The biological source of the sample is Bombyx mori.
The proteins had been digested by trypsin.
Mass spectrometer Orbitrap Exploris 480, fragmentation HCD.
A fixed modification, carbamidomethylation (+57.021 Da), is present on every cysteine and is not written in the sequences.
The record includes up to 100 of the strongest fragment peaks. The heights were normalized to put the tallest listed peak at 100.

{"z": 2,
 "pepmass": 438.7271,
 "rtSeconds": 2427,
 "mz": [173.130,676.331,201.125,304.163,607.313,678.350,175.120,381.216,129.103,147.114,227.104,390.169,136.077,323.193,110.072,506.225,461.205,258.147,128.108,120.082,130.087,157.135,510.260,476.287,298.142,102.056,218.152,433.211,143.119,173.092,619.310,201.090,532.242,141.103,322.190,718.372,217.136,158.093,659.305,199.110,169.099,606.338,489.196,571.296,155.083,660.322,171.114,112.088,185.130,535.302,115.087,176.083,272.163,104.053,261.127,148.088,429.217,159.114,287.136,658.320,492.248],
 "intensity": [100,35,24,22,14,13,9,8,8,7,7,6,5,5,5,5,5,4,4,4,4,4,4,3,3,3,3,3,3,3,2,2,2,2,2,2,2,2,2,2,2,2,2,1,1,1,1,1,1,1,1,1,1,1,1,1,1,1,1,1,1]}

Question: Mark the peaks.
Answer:
y1+ +R: 175.12
y2+ +E: 304.16
y4+ +SD: 506.23
y5+ +L: 619.31
y6+ +G: 676.33
b2+ +SI: 201.13
b3+ +G: 258.15
y1-NH3+: 158.09
y2-NH3+: 287.14
y4-NH3+: 489.20
y6-H2O+: 658.32
y6-NH3+: 659.31
a2+: 173.13
IG-CO internal: 143.12
IG internal: 171.11
E immonium: 102.06
R-NH3 immonium: 112.09

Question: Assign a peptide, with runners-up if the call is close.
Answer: SIGLSDER (0.98)

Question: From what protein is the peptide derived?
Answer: Proteasome inhibitor PI31 subunit (101736771, A0A8R1WJR8), residues 42 to 49.

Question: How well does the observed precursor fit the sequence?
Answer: m/z calculated: 438.7247. Resulting error: +5.5 ppm.

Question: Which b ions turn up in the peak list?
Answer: b2 and b3.

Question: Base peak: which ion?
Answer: m/z 173.130: a2+, the first 2 residues (SI), charge 1+, minus CO.